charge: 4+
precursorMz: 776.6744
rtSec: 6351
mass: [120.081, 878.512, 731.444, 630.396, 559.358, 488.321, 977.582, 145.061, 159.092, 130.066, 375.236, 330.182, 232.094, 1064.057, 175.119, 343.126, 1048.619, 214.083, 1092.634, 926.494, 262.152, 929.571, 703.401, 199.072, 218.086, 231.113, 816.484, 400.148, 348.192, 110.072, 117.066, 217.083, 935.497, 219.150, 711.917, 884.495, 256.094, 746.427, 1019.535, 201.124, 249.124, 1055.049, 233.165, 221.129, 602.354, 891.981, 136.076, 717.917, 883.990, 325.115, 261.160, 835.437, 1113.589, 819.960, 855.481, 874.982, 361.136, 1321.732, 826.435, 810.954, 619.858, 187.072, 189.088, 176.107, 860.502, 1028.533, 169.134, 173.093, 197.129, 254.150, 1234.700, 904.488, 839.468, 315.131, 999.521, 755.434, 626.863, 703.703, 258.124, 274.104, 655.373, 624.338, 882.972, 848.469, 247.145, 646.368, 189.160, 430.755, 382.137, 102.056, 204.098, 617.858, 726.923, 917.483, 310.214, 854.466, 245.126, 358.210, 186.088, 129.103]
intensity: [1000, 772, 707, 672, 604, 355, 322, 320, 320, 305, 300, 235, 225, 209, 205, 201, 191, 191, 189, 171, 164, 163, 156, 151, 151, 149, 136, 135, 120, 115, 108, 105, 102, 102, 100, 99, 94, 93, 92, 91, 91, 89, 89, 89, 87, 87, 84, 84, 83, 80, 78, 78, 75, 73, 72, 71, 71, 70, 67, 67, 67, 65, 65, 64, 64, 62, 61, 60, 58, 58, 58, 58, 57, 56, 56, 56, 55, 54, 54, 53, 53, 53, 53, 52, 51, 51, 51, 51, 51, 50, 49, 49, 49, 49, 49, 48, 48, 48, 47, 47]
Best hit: SGSEGPVLLLLHGGGHSALSWAVFTAAIISR [0.99]
Mods: none
Bonds covered: 17 of 30
Species: Homo sapiens
Order taken from the database: S1-G2, G5-L11, H12-A18
Interpreted peaks:
175.119 y1
262.152 y2
375.236 y3
488.321 y4
559.358 y5
630.396 y6
731.444 y7
878.512 y8
977.582 y9
1048.619 y10
1234.700 y11
617.858 y11^2
1321.732 y12
717.917 y13^2
1019.535 y20^2
145.061 b2
232.094 b3
361.136 b4
835.437 b18^2
891.981 b19^2
935.497 b20^2
1028.533 b21^2
1064.057 b22^2
1113.589 b23^2
245.126 y2-NH3
358.210 y3-NH3
860.502 y8-H2O
430.755 y8-H2O^2
214.083 b3-H2O
343.126 b4-H2O
400.148 b5-H2O
826.435 b18-H2O^2
882.972 b19-H2O^2
926.494 b20-H2O^2
1055.049 b22-H2O^2
117.066 a2
204.098 a3
169.134 internal-PV-CO
173.093 internal-TA
187.072 internal-EG
189.088 internal-SE-CO
197.129 internal-PV
199.072 internal-SE-H2O
201.124 internal-LS
217.083 internal-SE
219.150 internal-VF-CO
221.129 internal-FT-CO
231.113 internal-FT-H2O
247.145 internal-VF
249.124 internal-FT
254.150 internal-GPV
256.094 internal-GSE-H2O
258.124 internal-WA
274.104 internal-GSE
310.214 internal-PVL
330.182 internal-VFT-H2O
348.192 internal-VFT
102.056 immonium E
110.072 immonium H
120.081 immonium F
159.092 immonium W

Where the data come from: The specimen is from Homo sapiens. Conditions of this sample: strain: U2OS; material: cells; treatment: MG132 (proteasome inhibitor); dose: 10 µM; time: 4 h; medium: DMEM with 10% fetal bovine serum; extract: diGly (K-ε-GG) antibody enrichment; fraction: pool P1. Protease: trypsin. Acquired on Q Exactive with HCD.